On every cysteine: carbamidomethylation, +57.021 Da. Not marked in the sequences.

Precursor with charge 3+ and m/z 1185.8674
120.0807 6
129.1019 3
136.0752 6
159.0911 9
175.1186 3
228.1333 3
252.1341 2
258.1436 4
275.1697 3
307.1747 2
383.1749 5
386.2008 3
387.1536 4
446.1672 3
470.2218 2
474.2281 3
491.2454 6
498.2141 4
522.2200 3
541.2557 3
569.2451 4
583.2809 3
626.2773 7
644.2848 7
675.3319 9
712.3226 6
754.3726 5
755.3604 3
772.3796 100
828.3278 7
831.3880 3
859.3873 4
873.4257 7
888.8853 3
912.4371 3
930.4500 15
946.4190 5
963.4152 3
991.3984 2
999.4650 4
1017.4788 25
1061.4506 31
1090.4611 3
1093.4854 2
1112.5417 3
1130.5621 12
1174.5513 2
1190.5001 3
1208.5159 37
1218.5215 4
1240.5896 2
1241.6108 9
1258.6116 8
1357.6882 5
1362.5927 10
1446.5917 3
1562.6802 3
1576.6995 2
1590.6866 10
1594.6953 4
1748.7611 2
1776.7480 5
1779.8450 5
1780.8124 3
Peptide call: DDRPVEFSDFPGPMWGSDYVQLSGTPPSSEQK
Confidence: confident
Also possible: none
Mods: none; Molecular formula: C157H227N39O54S; Theoretical neutral mass: 3554.5936 Da; Precursor error: -3.7 ppm; Intensity explained: 88%; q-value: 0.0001
Fragment assignments:
275.1697: y2
491.2454: y4
675.3319: y6
772.3796: y7
873.4257: y8
930.4500: y9
1017.4788: y10
1130.5621: y11
1258.6116: y12
1357.6882: y13
1779.8450: y17
1174.5513: y22 2+
583.2809: b5
712.3226: b6
859.3873: b7
946.4190: b8
1061.4506: b9
1208.5159: b10
1362.5927: b12
1590.6866: b14
1776.7480: b15
888.8853: b15 2+
1576.6995: b29 2+
129.1019: y1-H2O
258.1436: y2-NH3
386.2008: y3-H2O
754.3726: y7-H2O
755.3604: y7-NH3
912.4371: y9-H2O
999.4650: y10-H2O
1112.5417: y11-H2O
1241.6108: y12-NH3
522.2200: b9-H2O 2+
1190.5001: b10-H2O
644.2848: b11-H2O 2+
1562.6802: a14
1748.7611: a15
228.1333: internal VQ
252.1341: internal PGP
383.1749: internal PGPM
446.1672: internal WGSD
498.2141: internal PPSSE
626.2773: internal PPSSEQ
120.0807: imm. F
136.0752: imm. Y
159.0911: imm. W

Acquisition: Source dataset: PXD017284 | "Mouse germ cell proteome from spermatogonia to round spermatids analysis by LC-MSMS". The sample material stems from Mus musculus. The sample: material: male germ cells; fraction: fraction 2. Cleavage enzyme: trypsin. The instrument was Q Exactive HF, and the fragmentation method was HCD.